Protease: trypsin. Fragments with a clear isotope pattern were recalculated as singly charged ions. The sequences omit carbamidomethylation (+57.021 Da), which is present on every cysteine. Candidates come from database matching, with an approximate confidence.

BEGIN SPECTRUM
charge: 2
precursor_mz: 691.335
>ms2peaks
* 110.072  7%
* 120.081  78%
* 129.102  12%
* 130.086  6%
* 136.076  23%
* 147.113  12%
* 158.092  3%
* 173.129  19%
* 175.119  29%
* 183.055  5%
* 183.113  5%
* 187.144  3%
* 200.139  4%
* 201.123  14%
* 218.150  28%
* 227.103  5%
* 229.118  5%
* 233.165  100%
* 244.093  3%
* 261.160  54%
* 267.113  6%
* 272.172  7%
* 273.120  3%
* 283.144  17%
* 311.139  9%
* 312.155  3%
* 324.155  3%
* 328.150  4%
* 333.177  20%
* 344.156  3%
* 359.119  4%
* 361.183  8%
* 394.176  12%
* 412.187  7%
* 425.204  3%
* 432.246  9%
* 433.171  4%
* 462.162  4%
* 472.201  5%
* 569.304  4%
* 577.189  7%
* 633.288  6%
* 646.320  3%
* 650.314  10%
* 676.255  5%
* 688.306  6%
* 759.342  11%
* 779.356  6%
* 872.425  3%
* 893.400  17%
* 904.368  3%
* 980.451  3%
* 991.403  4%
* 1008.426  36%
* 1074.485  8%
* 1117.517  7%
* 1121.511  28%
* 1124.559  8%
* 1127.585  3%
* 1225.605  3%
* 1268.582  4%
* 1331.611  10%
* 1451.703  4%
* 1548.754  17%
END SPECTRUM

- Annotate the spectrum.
  147.11 = y1 +K | 218.15 = y2 +A | 333.18 = y3 +D | 432.25 = y4 +V | 650.31 = y5 +W(+31.99) | 779.36 = y6 +E | 893.40 = y7 +N | 1008.43 = y8 +D | 1121.51 = y9 +I | 1268.58 = y10 +F | 261.16 = b2 +LF | 129.10 = y1-H2O | 130.09 = y1-NH3 | 200.14 = y2-H2O | 201.12 = y2-NH3 | 633.29 = y5-NH3 | 991.40 = y8-NH3 | 233.17 = a2 | 229.12 = internal ID | 244.09 = internal NE | 359.12 = internal DNE | 433.17 = internal W(+31.99)VD | 462.16 = internal NEW(+31.99) | 472.20 = internal IDNE | 577.19 = internal DNEW(+31.99) | 120.08 = imm(F)

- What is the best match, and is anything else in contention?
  {"LFIDNEW(+31.99)VDAK": "90%"}

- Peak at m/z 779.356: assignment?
  The peak at m/z 779.356 is the ion y6, which here means the last 6 residues (EWVDAK), charge 1+.